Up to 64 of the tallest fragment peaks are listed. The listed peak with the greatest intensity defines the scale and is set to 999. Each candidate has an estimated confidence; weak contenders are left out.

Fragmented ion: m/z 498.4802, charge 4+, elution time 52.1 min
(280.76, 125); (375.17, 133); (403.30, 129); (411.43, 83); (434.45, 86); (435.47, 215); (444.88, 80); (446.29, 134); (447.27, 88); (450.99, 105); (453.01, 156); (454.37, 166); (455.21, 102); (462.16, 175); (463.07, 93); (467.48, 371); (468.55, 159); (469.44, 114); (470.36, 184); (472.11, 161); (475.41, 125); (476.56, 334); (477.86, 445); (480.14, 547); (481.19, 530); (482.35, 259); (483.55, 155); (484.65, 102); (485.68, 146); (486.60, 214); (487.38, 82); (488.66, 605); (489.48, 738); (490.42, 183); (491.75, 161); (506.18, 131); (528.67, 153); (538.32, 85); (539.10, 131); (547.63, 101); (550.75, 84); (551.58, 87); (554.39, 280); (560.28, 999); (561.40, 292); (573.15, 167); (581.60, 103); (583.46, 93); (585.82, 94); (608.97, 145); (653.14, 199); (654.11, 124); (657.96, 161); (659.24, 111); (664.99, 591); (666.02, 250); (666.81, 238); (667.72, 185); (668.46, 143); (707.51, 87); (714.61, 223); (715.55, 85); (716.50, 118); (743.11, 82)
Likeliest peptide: unassigned
Observed mass: 1989.892 Da

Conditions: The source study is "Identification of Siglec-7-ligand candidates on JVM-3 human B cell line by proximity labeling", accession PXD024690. The sample material stems from Homo sapiens. Sample details: strain: JVM-3; material: cells; treatment: Siglec-7-Fc bait; extract: streptavidin pull-down of proximity-biotinylated proteins. The protease here was trypsin. The measurements used LTQ Orbitrap Elite as the mass spectrometer and CID for fragmentation. MS2 resolution: low (0.5 m/z tolerance).